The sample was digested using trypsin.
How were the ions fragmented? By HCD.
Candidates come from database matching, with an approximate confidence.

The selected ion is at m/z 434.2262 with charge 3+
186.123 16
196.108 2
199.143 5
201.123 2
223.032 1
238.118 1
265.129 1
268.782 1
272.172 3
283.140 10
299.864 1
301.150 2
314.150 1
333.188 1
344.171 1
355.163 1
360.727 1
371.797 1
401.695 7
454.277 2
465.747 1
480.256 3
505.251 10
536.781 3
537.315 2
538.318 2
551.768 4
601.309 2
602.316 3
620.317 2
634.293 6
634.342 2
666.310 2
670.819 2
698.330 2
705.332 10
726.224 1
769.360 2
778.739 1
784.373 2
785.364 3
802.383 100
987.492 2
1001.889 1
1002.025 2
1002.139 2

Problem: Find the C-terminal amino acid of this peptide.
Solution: The residue is arginine (R).

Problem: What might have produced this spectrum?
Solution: {"VVDGKPAEGSWR": "99%"}

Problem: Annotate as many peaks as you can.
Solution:
internal GK	186.123
b2	199.143
internal DGK	301.150
y2-NH3	344.171
internal PAEG	355.163
y7++	401.695
y8++	465.747
y4	505.251
y10++	551.768
y5	634.293
y6	705.332
y7-H2O	784.373
y7-NH3	785.364
y7	802.383
y9	987.492

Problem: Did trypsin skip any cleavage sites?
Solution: Missed sites: 0.

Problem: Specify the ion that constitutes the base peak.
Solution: For m/z 802.383, the assignment is y7: the last 7 residues (PAEGSWR), charge 1+.